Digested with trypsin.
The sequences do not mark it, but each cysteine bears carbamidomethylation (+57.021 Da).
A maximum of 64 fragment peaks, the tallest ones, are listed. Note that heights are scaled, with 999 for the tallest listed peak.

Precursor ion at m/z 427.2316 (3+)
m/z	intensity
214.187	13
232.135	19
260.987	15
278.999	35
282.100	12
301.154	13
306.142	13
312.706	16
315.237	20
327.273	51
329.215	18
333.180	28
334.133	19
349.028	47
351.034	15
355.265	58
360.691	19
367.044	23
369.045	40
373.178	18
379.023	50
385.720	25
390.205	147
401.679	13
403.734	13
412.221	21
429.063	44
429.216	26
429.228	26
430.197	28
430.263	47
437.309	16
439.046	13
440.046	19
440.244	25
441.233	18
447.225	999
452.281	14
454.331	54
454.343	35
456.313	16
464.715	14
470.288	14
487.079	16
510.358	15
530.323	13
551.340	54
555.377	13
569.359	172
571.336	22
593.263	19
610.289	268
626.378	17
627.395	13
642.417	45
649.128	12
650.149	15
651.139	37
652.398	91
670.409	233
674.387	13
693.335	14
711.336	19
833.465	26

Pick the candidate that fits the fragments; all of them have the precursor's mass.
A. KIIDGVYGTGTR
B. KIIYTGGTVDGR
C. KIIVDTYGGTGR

Chosen: C (KIIVDTYGGTGR). A count of matched b and y ions gives 2 for A, 1 for B and 8 for C.

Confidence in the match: 99%
Matched peaks:
  214.187 a2
  232.135 y2
  327.273 a3
  333.180 y3
  355.265 b3
  373.178 y4-NH3
  390.205 y4
  429.216 y5-H2O
  429.228 int(IVDT)
  430.197 y5-NH3
  437.309 b4-NH3
  447.225 y5
  454.331 b4
  551.340 b5-H2O
  569.359 b5
  593.263 y6-NH3
  610.289 y6
  652.398 b6-H2O
  670.409 b6
  711.336 y7
  833.465 b7